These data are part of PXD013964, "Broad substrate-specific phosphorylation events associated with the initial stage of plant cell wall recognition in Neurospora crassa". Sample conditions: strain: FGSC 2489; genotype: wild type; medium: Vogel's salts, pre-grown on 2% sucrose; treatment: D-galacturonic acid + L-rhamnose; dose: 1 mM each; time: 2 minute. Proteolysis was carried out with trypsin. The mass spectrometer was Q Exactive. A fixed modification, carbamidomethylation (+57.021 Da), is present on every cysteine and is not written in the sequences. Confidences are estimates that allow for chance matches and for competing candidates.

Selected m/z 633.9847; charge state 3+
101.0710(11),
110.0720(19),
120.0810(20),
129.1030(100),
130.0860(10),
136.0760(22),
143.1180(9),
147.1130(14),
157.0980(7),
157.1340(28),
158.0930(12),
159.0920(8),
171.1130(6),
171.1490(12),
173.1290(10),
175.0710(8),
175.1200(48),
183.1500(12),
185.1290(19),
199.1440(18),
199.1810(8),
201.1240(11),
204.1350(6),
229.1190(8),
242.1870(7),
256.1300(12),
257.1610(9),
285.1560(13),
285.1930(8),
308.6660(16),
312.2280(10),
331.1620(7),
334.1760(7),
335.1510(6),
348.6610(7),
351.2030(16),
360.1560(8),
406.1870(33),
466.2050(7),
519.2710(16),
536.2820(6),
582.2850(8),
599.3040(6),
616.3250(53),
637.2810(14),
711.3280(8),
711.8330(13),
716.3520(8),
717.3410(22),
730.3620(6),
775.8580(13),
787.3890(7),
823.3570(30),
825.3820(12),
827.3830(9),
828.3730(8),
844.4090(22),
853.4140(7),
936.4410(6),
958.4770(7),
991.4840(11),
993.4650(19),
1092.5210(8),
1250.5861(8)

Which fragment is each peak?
[(175.1200, "y1"), (335.1510, "y2"), (406.1870, "y3"), (519.2710, "y4"), (616.3250, "y5"), (308.6660, "y5^2+"), (730.3620, "y6"), (787.3890, "y7"), (844.4090, "y8"), (991.4840, "y9"), (1092.5210, "y10"), (1250.5861, "y12"), (242.1870, "b2"), (158.0930, "y1-NH3"), (599.3040, "y5-NH3"), (827.3830, "y8-NH3"), (285.1930, "internal KVG"), (110.0720, "H immonium"), (120.0810, "F immonium")]

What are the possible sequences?
IKVGDHGTTFGGNPLACR
Chance of being right: 98%

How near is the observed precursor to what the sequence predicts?
Taking 633.9880 as the calculated m/z, the error equals -5.2 ppm.

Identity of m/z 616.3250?
The ion y5 gives the peak at m/z 616.3250; it corresponds to the last 5 residues (PLACR), charge 1+.

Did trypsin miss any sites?
Missed cleavages: 1; C-terminal to K2.